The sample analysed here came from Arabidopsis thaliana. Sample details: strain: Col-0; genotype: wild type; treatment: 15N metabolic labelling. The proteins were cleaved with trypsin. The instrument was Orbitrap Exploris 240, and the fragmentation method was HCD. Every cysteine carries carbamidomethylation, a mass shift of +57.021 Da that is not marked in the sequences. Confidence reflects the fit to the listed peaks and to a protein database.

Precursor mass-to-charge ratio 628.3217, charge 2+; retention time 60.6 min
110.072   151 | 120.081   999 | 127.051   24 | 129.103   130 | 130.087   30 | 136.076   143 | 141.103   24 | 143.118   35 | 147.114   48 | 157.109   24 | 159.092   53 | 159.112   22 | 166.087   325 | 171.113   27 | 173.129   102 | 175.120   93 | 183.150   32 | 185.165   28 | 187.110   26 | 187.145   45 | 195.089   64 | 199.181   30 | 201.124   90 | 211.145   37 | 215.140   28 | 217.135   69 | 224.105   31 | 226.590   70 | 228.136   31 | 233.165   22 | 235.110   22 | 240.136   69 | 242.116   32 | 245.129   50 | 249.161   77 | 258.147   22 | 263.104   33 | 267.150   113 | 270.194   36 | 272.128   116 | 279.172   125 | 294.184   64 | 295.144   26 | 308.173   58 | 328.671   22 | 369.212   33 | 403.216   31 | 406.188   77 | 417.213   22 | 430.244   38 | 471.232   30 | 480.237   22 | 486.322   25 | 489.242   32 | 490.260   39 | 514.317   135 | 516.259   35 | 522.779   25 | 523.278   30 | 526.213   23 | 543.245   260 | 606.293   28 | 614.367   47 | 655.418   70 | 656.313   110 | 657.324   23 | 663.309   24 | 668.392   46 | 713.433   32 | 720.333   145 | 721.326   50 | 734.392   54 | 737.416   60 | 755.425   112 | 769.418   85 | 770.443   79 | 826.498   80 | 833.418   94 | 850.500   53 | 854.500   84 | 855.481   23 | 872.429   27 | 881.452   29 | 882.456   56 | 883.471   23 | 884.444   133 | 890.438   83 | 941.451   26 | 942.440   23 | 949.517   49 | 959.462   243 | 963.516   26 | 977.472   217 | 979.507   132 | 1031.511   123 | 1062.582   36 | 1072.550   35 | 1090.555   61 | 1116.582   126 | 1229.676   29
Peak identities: y1 (166.087); y2 (279.172); b6 (606.293); b7 (663.309); b8 (720.333); b9 (833.418); b9^2 (417.213); b10 (890.438); b11 (977.472); b11^2 (489.242); b12 (1090.555); b10-18 (872.429); b11-18 (959.462); b11-18^2 (480.237); b12-18 (1072.550); internal-GGL (228.136); internal-LGS-18 (240.136); internal-LGS (258.147); immonium F (120.081)
Sequence: KSEGGFGGLGSLF
Confidence in the match: almost certain
Monoisotopic mass: 1254.6245 Da
Precursor error: +3.5 ppm
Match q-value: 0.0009
Measured neutral mass: 1254.629 Da
Peptide ends: one end was not made by the enzyme